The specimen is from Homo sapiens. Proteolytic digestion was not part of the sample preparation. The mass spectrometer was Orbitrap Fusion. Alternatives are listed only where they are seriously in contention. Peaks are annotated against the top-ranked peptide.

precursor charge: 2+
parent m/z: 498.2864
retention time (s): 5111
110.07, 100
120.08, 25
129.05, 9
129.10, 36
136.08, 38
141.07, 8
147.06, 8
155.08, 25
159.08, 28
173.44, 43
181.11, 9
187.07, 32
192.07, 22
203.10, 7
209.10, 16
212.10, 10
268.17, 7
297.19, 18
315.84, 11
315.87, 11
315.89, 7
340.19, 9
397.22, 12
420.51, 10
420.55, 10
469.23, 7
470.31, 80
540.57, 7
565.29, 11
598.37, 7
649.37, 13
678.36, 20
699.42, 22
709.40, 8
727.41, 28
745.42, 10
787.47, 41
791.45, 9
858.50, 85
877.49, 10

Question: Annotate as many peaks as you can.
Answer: 110.07 Imm-H, 565.29 b5, 678.36 b6, 791.45 b7, 858.50 y8

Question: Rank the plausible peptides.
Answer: HERAAILSV
How sure: 95%